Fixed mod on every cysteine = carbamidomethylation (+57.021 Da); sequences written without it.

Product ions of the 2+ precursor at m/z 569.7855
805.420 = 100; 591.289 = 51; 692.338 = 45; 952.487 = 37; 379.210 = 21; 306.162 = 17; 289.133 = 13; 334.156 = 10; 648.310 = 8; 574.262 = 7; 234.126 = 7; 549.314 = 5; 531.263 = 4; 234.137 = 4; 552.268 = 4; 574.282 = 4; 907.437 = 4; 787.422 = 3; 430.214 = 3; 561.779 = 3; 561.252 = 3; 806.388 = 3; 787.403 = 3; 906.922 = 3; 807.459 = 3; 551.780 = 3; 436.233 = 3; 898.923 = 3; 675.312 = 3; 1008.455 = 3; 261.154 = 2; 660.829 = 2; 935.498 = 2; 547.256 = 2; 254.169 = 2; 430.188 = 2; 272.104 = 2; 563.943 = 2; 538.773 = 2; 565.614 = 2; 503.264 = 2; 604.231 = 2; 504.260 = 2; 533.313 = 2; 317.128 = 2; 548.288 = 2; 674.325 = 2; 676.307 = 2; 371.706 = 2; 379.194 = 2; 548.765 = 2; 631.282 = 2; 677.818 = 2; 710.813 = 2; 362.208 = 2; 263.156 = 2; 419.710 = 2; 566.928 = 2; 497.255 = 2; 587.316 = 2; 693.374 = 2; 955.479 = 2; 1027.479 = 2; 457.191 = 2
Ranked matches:
- WFLTPDGFR | 99%
PTMs: none
Monoisotopic mass: 1137.5607 Da
Mass error: -3.8 ppm
Share of listed intensity explained: 66%
Bonds covered: 5 of 8
Observed mass: 1137.556 Da
Order taken from the database: P5-D6, G7-R9
Fragment annotation:
805.420 → y7
591.289 → y5
692.338 → y6
952.487 → y8
379.210 → y3
306.162 → a2
334.156 → b2
574.262 → y5-NH3
675.312 → y6-NH3
548.288 → b4
674.325 → y6-H2O
362.208 → int. FLT

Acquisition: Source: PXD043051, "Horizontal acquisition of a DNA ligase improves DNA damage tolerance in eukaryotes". In terms of species, the sample is from Adineta vaga. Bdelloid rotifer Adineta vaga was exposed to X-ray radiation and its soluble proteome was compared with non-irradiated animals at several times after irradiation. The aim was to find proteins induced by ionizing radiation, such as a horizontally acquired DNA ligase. Conditions of this sample: material: whole animal soluble protein extract. Digested with trypsin. The instrument used was timsTOF Pro.